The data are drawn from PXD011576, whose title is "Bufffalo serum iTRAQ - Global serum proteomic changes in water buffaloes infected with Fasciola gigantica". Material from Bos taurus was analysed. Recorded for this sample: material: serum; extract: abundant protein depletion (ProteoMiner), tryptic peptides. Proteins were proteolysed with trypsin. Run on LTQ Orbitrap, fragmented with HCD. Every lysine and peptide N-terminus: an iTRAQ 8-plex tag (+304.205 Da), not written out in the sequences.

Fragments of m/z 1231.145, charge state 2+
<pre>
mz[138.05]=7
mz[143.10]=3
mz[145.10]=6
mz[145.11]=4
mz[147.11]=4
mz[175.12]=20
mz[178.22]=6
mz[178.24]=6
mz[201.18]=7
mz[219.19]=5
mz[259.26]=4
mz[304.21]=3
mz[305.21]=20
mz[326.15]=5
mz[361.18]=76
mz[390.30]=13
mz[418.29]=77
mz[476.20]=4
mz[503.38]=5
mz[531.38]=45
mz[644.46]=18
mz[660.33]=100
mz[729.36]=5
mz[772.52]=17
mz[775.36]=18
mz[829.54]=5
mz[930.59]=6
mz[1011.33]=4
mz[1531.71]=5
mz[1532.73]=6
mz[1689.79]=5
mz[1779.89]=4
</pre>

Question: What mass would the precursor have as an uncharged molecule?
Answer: By the relation M = (m/z − 1.00728) × 2, M is 2460.275 Da.

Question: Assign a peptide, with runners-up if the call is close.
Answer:
1. ILLQGTPVAQMTEDAIDGER (0.99)

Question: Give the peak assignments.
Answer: 175.12 is y1; 305.21 is whole tag; 361.18 is y3; 390.30 is a1; 418.29 is b1; 476.20 is y4; 503.38 is a2; 531.38 is b2; 644.46 is b3; 660.33 is y6; 772.52 is b4; 775.36 is y7; 829.54 is b5; 930.59 is b6; 1531.71 is y14; 1532.73 is y14 iso1; 1689.79 is y16

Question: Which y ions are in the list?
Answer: y1, y3, y4, y6, y7, y14 and y16.